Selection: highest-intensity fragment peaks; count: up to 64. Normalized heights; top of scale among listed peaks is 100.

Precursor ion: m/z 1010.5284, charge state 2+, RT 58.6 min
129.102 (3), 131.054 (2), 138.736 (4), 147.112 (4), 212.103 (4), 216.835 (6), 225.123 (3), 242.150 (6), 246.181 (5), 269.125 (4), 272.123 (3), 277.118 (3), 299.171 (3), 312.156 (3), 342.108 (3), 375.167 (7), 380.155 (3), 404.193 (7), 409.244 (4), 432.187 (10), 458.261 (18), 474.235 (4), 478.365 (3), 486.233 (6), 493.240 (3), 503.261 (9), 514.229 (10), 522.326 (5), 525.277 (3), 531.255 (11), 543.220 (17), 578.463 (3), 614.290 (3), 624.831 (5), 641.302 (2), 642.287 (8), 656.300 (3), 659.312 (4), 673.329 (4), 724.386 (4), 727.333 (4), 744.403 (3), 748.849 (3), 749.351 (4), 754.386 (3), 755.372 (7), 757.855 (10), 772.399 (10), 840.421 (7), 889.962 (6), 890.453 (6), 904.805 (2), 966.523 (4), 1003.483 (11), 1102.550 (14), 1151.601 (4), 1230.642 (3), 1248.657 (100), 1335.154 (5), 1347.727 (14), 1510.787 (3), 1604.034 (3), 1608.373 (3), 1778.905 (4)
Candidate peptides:
#1 IQGPNYVPGQK(+114.04)SDLYVK 0.99
Modified residues: a diglycine remnant of ubiquitin on K11
Formula: C91H142N24O28
Theoretical neutral mass: 2019.0425 Da
Precursor error: -0.1 ppm
Organism: Phaffia rhodozyma
Measured neutral mass: 2019.042 Da
Stretches of unproven order: I1-Q2, P4-N5, G9-Q10, S12-D13
Fragment assignments: y1 +K (147.112); y2 +V (246.181); y3 +Y (409.244); y4 +L (522.326); y6 +SD (724.386); y7 +K(+114.04) (966.523); y9 +GQ (1151.601); y10 +P (1248.657); y10++ (624.831); y11 +V (1347.727); y12 +Y (1510.787); y15 +GPN (1778.905); y15++ (889.962); b2 +IQ (242.150); b3 +G (299.171); b6 +PNY (673.329); b7 +V (772.399); y1-H2O (129.102); y10-H2O (1230.642); b2-NH3 (225.123); b5-NH3 (493.240); b6-NH3 (656.300); b7-H2O (754.386); b7-NH3 (755.372); a7 (744.403); PN internal (212.103); GPN internal (269.125); PNY internal (375.167); GPNY internal (432.187); PNYV internal (474.235); PGQK(+114.04) internal (525.277); PGQK(+114.04)SD internal (727.333)

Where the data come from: Sample organism: Phaffia rhodozyma. Proteolysis: trypsin. Fragmentation was carried out by HCD, with Q Exactive HF-X as the instrument.